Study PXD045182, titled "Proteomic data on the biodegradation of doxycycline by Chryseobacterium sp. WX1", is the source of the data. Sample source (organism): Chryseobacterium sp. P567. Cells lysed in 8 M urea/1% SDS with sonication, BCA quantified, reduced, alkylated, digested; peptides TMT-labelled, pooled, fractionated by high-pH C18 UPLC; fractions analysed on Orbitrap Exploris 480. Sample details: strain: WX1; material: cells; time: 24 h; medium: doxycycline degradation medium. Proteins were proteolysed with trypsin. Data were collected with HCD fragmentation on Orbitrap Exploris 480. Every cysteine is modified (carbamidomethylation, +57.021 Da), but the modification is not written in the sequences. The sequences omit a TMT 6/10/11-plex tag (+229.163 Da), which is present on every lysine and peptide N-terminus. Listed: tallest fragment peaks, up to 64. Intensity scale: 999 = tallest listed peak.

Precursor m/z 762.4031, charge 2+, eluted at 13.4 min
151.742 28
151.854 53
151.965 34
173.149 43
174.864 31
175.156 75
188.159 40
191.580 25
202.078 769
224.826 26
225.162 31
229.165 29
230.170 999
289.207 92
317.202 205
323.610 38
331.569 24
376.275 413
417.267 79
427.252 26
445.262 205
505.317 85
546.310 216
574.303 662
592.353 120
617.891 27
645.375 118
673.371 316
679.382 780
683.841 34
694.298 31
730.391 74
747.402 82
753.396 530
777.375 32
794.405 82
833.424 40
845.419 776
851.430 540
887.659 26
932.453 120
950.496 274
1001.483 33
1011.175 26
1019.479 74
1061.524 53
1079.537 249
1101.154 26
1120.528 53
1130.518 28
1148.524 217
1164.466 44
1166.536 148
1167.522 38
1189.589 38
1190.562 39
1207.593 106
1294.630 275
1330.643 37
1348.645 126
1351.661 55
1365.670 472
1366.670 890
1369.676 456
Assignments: [(230.170, "whole tag"), (679.382, "y4"), (845.419, "b6"), (574.303, "b3"), (851.430, "y6"), (753.396, "precursor-H2O²⁺"), (376.275, "y1"), (673.371, "b4"), (950.496, "y7"), (1079.537, "y8"), (1148.524, "b9"), (546.310, "a3"), (317.202, "b1"), (445.262, "b2"), (932.453, "b7"), (592.353, "y3"), (645.375, "a4"), (1207.593, "y9"), (289.207, "a1"), (505.317, "y2"), (794.405, "y5"), (417.267, "a2"), (730.391, "b5"), (1019.479, "b8"), (1120.528, "a9"), (1061.524, "y8-H2O"), (833.424, "y6-H2O"), (1190.562, "y9-NH3"), (1189.589, "y9-H2O"), (777.375, "y5-NH3"), (1130.518, "b9-H2O"), (427.252, "b2-H2O")]
Proposed sequence: SQEVGDSSEK, probability 99%
Mods: only the fixed ones
Calculated mass: 1522.7881 Da
Matched intensity: 65%
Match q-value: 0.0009
Observed mass: 1522.792 Da
Order taken from the database: none